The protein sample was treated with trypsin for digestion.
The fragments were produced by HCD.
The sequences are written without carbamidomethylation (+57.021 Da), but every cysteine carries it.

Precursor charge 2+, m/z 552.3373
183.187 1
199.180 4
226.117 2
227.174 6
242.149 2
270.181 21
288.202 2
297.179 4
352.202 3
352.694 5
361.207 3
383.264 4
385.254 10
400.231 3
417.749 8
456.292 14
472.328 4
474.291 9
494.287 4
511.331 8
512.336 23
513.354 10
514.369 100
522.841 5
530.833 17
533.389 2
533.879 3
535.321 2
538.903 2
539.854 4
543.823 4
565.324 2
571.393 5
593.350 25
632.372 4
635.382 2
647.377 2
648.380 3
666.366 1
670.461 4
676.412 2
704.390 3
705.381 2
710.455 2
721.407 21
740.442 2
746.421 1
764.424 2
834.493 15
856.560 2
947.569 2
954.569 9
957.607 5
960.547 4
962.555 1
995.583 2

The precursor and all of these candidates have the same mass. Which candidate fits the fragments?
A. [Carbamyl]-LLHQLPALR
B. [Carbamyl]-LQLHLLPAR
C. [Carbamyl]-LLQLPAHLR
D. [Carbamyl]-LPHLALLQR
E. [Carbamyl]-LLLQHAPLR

E fits best. Matched b and y ions by option: 8 for A, 4 for B, 9 for C, 2 for D and 14 for E.

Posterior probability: 0.99
Matched peaks:
593.350  y5
270.181  b2
721.407  y6
834.493  y7
456.292  y4
385.254  y3
474.291  y8^2
417.749  y7^2
352.694  y6-17^2
383.264  b3
543.823  prec-17^2
297.179  y5^2
648.380  b5
361.207  y6^2
947.569  y8
288.202  y2